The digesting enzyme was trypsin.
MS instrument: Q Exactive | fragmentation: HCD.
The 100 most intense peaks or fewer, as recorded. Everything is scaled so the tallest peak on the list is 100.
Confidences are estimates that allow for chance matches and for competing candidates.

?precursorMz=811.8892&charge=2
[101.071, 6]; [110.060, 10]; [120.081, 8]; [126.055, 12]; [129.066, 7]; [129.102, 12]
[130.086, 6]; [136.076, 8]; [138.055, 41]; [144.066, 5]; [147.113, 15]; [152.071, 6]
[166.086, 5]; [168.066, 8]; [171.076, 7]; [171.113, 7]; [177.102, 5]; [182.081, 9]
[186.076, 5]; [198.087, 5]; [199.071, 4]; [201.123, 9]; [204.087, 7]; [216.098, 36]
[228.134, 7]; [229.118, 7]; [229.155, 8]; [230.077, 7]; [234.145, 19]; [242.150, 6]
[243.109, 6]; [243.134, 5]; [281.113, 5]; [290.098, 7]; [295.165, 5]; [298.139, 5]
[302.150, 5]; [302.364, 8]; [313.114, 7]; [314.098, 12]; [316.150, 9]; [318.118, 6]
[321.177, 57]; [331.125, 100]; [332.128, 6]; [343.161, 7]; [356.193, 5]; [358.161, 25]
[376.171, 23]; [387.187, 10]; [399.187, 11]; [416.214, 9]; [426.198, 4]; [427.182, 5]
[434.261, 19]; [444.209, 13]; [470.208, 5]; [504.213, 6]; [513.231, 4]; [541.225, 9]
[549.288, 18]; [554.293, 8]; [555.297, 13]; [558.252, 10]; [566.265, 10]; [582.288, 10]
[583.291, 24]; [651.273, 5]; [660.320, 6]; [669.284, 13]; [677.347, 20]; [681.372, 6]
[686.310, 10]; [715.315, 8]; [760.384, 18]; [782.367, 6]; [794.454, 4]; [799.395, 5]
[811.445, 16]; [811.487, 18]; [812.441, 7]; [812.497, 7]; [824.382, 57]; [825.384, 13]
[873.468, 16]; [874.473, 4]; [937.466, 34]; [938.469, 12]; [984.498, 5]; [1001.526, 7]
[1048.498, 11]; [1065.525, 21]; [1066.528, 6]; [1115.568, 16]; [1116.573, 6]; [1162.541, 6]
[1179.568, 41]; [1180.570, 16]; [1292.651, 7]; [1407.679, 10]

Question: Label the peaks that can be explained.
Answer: 147.11 -> y1, 234.15 -> y2, 321.18 -> y3, 434.26 -> y4, 549.29 -> y5, 677.35 -> y6, 824.38 -> y7, 937.47 -> y8, 1065.53 -> y9, 1179.57 -> y10, 1292.65 -> y11, 1407.68 -> y12, 216.10 -> b2, 331.13 -> b3, 444.21 -> b4, 558.25 -> b5, 686.31 -> b6, 799.40 -> b7, 129.10 -> y1-H2O, 130.09 -> y1-NH3, 660.32 -> y6-NH3, 760.38 -> y7-CH4SO, 873.47 -> y8-CH4SO, 1001.53 -> y9-CH4SO, 1048.50 -> y9-NH3, 1115.57 -> y10-CH4SO, 1162.54 -> y10-NH3, 198.09 -> b2-H2O, 199.07 -> b2-NH3, 313.11 -> b3-H2O, 314.10 -> b3-NH3, 426.20 -> b4-H2O, 427.18 -> b4-NH3, 541.23 -> b5-NH3, 669.28 -> b6-NH3, 782.37 -> b7-NH3, 416.21 -> a4, 201.12 -> int. IS, 228.13 -> int. LN, 229.12 -> int. DL, 230.08 -> int. ND, 242.15 -> int. QI, 243.11 -> int. NQ, 298.14 -> int. DIS-H2O, 316.15 -> int. DIS, 343.16 -> int. NDL, 356.19 -> int. LNQ, 504.21 -> int. IM(ox)QD, 101.07 -> immonium Q, 332.13 -> b3 13C, 825.38 -> y7 13C, 874.47 -> y8-CH4SO 13C, 938.47 -> y8 13C, 1066.53 -> y9 13C, 1116.57 -> y10-CH4SO 13C, 1180.57 -> y10 13C

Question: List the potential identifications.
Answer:
  TNDLNQIM(ox)QDISSK, very strong

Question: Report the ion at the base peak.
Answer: That's b3 at m/z 331.125, in other words the first 3 residues (TND), charge 1+.

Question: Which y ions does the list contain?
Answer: y1, y2, y3, y4, y5, y6, y7, y8, y9, y10, y11 and y12.

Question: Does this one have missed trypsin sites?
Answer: No site was missed.